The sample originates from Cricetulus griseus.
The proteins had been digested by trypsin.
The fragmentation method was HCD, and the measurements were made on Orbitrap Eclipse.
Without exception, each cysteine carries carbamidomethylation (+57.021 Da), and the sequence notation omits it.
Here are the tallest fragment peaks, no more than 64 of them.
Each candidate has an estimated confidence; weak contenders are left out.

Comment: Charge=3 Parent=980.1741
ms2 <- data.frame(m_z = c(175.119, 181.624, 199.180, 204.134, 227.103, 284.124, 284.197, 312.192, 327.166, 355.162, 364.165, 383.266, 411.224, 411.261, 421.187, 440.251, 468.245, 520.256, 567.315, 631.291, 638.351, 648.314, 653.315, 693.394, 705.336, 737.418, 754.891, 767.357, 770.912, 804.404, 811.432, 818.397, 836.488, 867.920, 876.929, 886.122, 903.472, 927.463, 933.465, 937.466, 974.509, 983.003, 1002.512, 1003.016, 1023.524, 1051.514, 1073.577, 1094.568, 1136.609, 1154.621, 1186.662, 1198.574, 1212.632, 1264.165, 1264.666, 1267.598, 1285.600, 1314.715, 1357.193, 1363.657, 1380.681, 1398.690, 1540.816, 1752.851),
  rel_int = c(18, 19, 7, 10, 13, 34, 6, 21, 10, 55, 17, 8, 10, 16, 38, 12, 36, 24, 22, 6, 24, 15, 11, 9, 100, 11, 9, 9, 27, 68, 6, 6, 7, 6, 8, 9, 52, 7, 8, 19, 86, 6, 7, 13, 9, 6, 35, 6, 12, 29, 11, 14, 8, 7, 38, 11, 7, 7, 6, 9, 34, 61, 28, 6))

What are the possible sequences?
DEPPTLNGINFSIPEGALVAVVGQVGCGK 99%

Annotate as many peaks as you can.
mz,ion
204.134,y2
227.103,int(EP)
284.124,int(PEG)
284.197,int(ALV)
312.192,int(PTL)
355.162,int(PEGA)
364.165,y3
383.266,int(LVAV)
421.187,y4
468.245,int(PEGAL)
520.256,y5
567.315,int(PEGALV)
631.291,y6-NH3
648.314,y6
653.315,b6
705.336,y7
767.357,b7
770.912,y16++
804.404,y8
903.472,y9
937.466,b9
974.509,y10
1051.514,b10
1073.577,y11
1186.662,y12
1198.574,b11
1267.598,b12-H2O
1285.600,b12
1314.715,y14
1380.681,b13-H2O
1398.690,b13
1540.816,y16
1752.851,b17

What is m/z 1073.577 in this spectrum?
The signal at m/z 1073.577 is annotated y11: the last 11 residues (VAVVGQVGCGK), charge 1+.

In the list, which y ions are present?
y2, y3, y4, y5, y6, y7, y8, y9, y10, y11, y12, y14 and y16.

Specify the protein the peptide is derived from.
Multidrug resistance-associated protein 1 (Abcc1, A0A9J7EZT7), residues 684 to 712.